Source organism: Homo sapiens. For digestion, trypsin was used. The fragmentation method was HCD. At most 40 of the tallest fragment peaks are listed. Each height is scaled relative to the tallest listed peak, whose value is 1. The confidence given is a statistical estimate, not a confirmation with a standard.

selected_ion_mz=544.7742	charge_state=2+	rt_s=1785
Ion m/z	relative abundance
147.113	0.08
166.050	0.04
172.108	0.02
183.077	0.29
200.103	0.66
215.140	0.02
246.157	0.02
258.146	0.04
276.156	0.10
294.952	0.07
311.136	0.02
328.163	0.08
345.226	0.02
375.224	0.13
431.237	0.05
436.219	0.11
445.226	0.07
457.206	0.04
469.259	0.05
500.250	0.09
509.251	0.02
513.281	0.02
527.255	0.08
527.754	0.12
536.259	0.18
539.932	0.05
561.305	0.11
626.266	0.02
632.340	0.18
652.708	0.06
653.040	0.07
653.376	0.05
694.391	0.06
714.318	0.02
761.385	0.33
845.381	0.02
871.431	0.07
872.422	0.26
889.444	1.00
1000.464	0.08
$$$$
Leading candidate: AQQEAWVEK
Probability: 99%
Could also be: none
Chemical formula: C48H73N13O16
Precursor neutral mass: 1087.534 Da
Stretches of unproven order: none
What each peak is: 889.444 [y7]; 200.103 [b2]; 761.385 [y6]; 183.077 [b2-NH3]; 872.422 [y7-NH3]; 536.259 [p-NH3²⁺]; 632.340 [y5]; 375.224 [y3]; 436.219 [y7-H2O²⁺]; 561.305 [y4]; 276.156 [y2]; 500.250 [y8-H2O²⁺]; 328.163 [b3]; 147.113 [y1]; 445.226 [y7²⁺]; 871.431 [y7-H2O]; 457.206 [b4]; 258.146 [y2-H2O]; 311.136 [b3-NH3]; 509.251 [y8²⁺]; 714.318 [b6]; 172.108 [a2]